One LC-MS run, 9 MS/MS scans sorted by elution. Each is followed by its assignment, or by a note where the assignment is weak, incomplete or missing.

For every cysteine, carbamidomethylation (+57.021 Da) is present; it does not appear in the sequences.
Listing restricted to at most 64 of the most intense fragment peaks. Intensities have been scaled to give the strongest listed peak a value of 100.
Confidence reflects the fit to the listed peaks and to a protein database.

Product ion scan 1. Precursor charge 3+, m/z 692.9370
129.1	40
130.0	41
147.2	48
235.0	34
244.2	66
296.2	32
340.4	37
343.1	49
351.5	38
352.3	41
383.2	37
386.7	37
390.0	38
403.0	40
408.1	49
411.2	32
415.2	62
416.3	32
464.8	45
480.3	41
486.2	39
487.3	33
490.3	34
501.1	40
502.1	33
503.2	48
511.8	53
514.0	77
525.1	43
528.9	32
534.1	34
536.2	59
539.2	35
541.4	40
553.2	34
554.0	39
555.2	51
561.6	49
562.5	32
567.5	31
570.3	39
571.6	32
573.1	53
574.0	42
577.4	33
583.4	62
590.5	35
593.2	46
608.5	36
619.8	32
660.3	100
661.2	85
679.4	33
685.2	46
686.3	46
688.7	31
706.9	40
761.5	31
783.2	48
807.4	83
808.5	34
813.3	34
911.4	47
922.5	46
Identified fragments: y1 at 147.2 | y3 at 415.2 | y4 at 486.2 | y7 at 807.4 | y8 at 922.5 | y10^2 at 583.4 | b6 at 783.2 | b7 at 911.4 | y1-H2O at 129.1 | b5-H3PO4 at 570.3 | b6-H3PO4 at 685.2 | b7-H3PO4 at 813.3 | b9-H3PO4^2 at 528.9 | y7 13C at 808.5
Candidate peptides:
1. DNRDS(+79.97)DQDQDFSSAHMK selected as M+1	99%
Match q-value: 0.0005
Neutral mass: 2075.789 Da (M+1 peak)
Stretches of unproven order: D1-D6, D8-Q9, F11-S13, H15-M16

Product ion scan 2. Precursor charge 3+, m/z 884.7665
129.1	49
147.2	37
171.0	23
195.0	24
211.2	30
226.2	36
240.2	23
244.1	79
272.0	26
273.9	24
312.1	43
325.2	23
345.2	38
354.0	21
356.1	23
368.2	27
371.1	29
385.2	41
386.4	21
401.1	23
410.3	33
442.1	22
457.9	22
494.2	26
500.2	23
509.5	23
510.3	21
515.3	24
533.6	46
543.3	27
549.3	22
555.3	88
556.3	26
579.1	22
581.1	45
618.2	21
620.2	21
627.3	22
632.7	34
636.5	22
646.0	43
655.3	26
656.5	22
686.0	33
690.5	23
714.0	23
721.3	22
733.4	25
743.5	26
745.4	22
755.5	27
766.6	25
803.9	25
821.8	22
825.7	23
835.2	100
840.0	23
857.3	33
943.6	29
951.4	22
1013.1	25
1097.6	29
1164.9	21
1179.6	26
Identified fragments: y1 at 147.2 | y2 at 244.1 | y3 at 345.2 | y5 at 555.3 | y6 at 656.5 | y7 at 743.5 | b3 at 385.2 | b7 at 755.5 | b9 at 943.6 | b22^2 at 1097.6 | y2-H2O at 226.2 | y15-H3PO4^2 at 714.0 | b2-NH3 at 240.2 | b3-NH3 at 368.2 | y1-H2O or b2^2 at 129.1 | y5 13C at 556.3
Candidate peptides:
1. KQQPTGDSTPSGTATNS(+79.97)AVSTPLTPK selected as M+1	35%
2. KQQPTGDSTPS(+79.97)GTATNSAVSTPLTPK selected as M+1	10%
3. KQQPTGDSTPSGTAT(+79.97)NSAVSTPLTPK selected as M+1	10%
4. KQQPTGDST(+79.97)PSGTATNSAVSTPLTPK selected as M+1	10%
Positional isomers that this scan does not fully resolve.
Neutral mass: 2651.278 Da (M+1 peak)

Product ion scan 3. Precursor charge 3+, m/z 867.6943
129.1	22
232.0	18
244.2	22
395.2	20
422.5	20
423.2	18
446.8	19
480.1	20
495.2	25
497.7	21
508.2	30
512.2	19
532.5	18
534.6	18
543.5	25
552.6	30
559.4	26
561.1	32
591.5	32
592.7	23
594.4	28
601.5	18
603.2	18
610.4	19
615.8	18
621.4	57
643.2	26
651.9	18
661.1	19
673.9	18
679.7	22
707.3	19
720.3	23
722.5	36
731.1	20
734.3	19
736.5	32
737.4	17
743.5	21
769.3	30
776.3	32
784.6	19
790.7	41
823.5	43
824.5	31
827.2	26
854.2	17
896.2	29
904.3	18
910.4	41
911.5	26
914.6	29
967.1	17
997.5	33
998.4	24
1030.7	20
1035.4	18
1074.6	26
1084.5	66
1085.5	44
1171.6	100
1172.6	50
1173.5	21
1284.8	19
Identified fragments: y2 at 232.0 | y3 at 395.2 | y4 at 508.2 | y5 at 621.4 | y6 at 736.5 | y7 at 823.5 | y8 at 910.4 | y9 at 997.5 | y10 at 1084.5 | y11 at 1171.6 | y12^2 at 643.2 | y16^2 at 904.3 | b21^3 at 790.7 | b9-H3PO4^2 at 495.2 | y6 13C at 737.4 | y8 13C at 911.5 | y9 13C at 998.4 | y10 13C at 1085.5 | y11 13C at 1172.6
Candidate peptides:
1. GS(+79.97)NSNSS(+79.97)RHDNLSSSSSDIIYGR selected as M+1	25%
2. GSNS(+79.97)NSS(+79.97)RHDNLSSSSSDIIYGR selected as M+1	25%
3. GS(+79.97)NSNS(+79.97)SRHDNLSSSSSDIIYGR selected as M+1	15%
4. GS(+79.97)NS(+79.97)NSSRHDNLSSSSSDIIYGR selected as M+1	15%
Positional isomers that this scan does not fully resolve.
Neutral mass: 2600.061 Da (M+1 peak)

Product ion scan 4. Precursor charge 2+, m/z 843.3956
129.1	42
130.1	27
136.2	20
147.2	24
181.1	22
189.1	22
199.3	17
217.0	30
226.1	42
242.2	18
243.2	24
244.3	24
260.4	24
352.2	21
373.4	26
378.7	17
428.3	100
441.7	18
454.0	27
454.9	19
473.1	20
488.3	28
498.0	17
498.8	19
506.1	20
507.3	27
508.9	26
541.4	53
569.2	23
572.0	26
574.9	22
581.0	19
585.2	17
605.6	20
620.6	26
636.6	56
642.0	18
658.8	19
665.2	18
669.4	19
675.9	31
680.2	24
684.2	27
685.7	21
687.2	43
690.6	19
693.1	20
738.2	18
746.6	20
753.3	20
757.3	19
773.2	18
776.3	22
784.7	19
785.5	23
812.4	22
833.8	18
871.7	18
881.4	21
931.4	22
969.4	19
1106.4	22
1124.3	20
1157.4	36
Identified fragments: y1 at 147.2 | y4 at 428.3 | y5 at 541.4 | y6 at 669.4 | y7^2 at 378.7 | y8 at 871.7 | b2 at 217.0 | y1-H2O at 129.1 | y2-H2O at 242.2 | y2-NH3 at 243.2 | y12-H3PO4^2 at 636.6 | a2 at 189.1 | parent-H2O^2 at 833.8
Candidate peptides:
1. ESVDS(+79.97)SEDSKLPALK selected as M+1	65%
2. ESVDSS(+79.97)EDSKLPALK selected as M+1	25%
Positional isomers that this scan does not fully resolve.
Neutral mass: 1684.777 Da (M+1 peak)

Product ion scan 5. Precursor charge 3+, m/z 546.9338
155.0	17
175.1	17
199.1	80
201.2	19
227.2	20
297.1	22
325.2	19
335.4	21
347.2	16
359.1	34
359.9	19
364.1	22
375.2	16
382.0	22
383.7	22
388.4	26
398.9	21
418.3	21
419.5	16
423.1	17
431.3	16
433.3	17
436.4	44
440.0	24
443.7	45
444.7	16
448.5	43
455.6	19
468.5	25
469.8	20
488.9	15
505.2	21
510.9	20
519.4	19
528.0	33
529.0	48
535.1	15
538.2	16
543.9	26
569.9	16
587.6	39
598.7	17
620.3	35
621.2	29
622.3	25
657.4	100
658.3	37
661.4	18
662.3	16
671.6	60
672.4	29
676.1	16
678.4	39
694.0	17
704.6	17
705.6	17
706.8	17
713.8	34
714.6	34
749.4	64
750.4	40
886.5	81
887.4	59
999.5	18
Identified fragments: y1 at 175.1 | y3 at 359.1 | y5 at 620.3 | y6 at 749.4 | y6^2 at 375.2 | y7 at 886.5 | y7^2 at 443.7 | y8 at 999.5 | y9^2 at 543.9 | y10^2 at 587.6 | b2 at 227.2 | y12-H3PO4^2 at 657.4 | b8-H2O^2 at 436.4 | a2 at 199.1 | y6 13C at 750.4
Candidate peptides:
1. ILS(+79.97)ASSIHENFPSR selected as M+1	90%
2. ILSAS(+79.97)SIHENFPSR selected as M+1	5%
Positional isomers that this scan does not fully resolve.
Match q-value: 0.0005
Neutral mass: 1637.780 Da (M+1 peak)
Stretches of unproven order: S3-A4, N10-F11, P12-S13

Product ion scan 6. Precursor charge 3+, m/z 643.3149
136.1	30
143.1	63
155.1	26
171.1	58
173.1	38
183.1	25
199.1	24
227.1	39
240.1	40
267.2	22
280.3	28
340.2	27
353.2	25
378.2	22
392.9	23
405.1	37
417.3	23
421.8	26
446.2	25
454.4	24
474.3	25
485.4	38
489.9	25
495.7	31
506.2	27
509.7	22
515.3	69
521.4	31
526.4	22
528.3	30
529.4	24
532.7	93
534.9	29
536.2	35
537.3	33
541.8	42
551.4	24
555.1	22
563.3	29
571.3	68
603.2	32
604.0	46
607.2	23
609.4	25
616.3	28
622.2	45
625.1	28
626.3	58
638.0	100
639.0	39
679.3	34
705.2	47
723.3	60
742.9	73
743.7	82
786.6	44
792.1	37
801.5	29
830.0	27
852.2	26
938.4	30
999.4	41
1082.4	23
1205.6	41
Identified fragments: y3 at 485.4 | y6 at 801.5 | y7 at 938.4 | y8^2 at 526.4 | y10 at 1205.6 | y10^2 at 603.2 | y12^2 at 743.7 | y13^2 at 792.1 | y13^3 at 528.3 | b2 at 171.1 | b12^2 at 607.2 | y14-H3PO4^2 at 786.6 | y15-H3PO4^2 at 830.0 | b3-H2O at 240.1 | b10-H3PO4^2 at 446.2 | a2 at 143.1 | Imm-Y at 136.1
Candidate peptides:
1. VASSPIS(+79.97)PGLHSTQYFR selected as M+1	98%
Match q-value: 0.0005
Neutral mass: 1926.923 Da (M+1 peak)
Stretches of unproven order: V1-A2, I6-S7, P8-G9, T13-Q14, Y15-R17

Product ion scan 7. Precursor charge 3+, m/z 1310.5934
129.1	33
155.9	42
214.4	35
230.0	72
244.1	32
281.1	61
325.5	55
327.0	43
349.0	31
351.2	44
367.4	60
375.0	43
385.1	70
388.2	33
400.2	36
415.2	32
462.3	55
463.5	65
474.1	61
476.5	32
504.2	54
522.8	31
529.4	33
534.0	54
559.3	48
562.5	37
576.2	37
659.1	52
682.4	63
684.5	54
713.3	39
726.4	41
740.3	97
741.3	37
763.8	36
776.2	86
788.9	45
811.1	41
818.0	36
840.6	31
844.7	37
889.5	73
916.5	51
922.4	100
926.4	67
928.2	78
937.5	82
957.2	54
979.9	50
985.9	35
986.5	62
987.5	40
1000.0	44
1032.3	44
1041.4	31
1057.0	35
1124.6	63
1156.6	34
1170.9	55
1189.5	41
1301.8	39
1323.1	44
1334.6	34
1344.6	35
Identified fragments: y4 at 462.3 | y5 at 576.2 | y7 at 776.2 | y8 at 889.5 | y9 at 986.5 | y12 at 1344.6 | y19^2 at 922.4 | y20^2 at 979.9 | b4 at 385.1 | b11 at 1124.6 | b19^2 at 985.9 | y1-H2O at 129.1 | a3 at 244.1 | y9 13C at 987.5
Candidate peptides:
1. SPSIHGTSLEDPDGDTEMTDGGAGSGLNEDPLSLNNNSK selected as M+1	90%
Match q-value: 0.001
Neutral mass: 3928.758 Da (M+1 peak)
Stretches of unproven order: S1-I4, H5-D11, P12-T19, G21-L27, N28-D30, S33-L34, N36-K39

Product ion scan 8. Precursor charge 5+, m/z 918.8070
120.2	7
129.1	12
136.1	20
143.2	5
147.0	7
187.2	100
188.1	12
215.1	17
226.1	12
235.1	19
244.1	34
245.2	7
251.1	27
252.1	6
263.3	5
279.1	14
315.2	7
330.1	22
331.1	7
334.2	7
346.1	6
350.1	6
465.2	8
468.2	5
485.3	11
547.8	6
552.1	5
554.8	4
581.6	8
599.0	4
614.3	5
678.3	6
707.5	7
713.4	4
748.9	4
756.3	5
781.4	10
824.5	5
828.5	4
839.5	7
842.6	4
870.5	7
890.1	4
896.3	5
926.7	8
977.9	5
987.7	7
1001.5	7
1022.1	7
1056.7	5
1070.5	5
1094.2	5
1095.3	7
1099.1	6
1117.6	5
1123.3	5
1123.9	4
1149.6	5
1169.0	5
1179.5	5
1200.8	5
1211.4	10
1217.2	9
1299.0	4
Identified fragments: y1 at 147.0 | y2 at 244.1 | y3 at 315.2 | y5 at 485.3 | y6 at 614.3 | y7 at 713.4 | y10 at 1070.5 | b2 at 215.1 | b3 at 330.1 | y1-H2O at 129.1 | y2-H2O at 226.1 | y5-NH3 at 468.2 | y8-NH3 at 824.5 | a2 at 187.2 | a4 at 465.2 | Imm-Y at 136.1
Candidate peptides:
1. TLDYADFADDS(+79.97)EEIKDEDVDHQTSDLENNNNDKVEGLAPK selected as M+1	25%
2. TLDYADFADDSEEIKDEDVDHQTS(+79.97)DLENNNNDKVEGLAPK selected as M+1	25%
3. TLDY(+79.97)ADFADDSEEIKDEDVDHQTSDLENNNNDKVEGLAPK selected as M+1	20%
4. TLDYADFADDSEEIKDEDVDHQT(+79.97)SDLENNNNDKVEGLAPK selected as M+1	15%
Positional isomers that this scan does not fully resolve.
Neutral mass: 4588.999 Da (M+1 peak)

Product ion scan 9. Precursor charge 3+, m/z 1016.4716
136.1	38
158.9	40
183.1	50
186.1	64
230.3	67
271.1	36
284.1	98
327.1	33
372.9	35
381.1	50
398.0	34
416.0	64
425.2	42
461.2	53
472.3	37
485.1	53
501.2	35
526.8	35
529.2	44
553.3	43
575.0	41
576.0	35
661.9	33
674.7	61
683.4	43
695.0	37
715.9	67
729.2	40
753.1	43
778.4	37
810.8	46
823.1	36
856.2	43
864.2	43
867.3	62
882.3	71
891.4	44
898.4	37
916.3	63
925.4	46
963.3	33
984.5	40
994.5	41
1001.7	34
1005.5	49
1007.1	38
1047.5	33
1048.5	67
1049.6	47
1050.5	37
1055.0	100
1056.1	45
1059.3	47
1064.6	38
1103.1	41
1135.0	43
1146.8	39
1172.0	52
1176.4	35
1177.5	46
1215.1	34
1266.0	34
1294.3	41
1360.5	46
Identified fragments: y8 at 864.2 | y10 at 1048.5 | y11 at 1176.4 | y24^3 at 916.3 | b5 at 529.2 | b15-H3PO4^2 at 823.1 | Imm-Y at 136.1 | y10 13C at 1049.6
Candidate peptides:
1. DNADLPVDPYHLS(+79.97)PQQQPSNNLFGSGR selected as M+1	60%
2. DNADLPVDPY(+79.97)HLSPQQQPSNNLFGSGR selected as M+1	10%
Positional isomers that this scan does not fully resolve.
Neutral mass: 3046.393 Da (M+1 peak)

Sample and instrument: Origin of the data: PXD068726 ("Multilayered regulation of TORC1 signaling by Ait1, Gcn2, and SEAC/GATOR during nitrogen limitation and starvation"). The material is from Saccharomyces cerevisiae. Proteins reduced/alkylated (TCEP, iodoacetamide), digested with LysC then trypsin, C18 desalted, phosphopeptides enriched with Ti(IV)-IMAC (flow-through kept for total protein); label-free LC-MS/MS on Orbitrap Fusion Lumos. Enzyme used for proteolysis: trypsin. MS instrument: Orbitrap Fusion Lumos. Expect fragment mass errors of up to 0.5 m/z.